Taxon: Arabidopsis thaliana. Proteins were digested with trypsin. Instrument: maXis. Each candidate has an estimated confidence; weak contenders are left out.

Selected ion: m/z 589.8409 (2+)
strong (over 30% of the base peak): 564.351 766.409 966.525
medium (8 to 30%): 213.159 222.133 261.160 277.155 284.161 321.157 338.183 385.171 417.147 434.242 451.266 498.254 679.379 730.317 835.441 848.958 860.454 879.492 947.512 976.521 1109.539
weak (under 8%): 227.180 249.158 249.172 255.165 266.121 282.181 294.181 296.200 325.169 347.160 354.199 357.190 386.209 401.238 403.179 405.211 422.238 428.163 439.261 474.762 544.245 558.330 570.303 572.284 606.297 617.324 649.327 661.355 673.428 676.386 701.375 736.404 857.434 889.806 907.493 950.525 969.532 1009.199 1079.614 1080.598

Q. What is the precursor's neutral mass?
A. A neutral mass of 1177.667 Da follows from (m/z − 1.00728) × 2.

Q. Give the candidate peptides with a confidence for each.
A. VLSLSDILYR - secure, 99%

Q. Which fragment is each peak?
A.
b2	213.16
int. LY-CO	249.16
int. LY	277.16
b3-H2O	282.18
y2-NH3	321.16
y2	338.18
int. LSLS	401.24
int. SLSD	403.18
y3-NH3	434.24
y3	451.27
y8-H2O²⁺	474.76
y4	564.35
y5	679.38
y6	766.41
y7	879.49
y8	966.53
y9	1079.61

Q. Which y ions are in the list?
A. y2, y3, y4, y5, y6, y7, y8 and y9.

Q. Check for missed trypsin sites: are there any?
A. None were missed.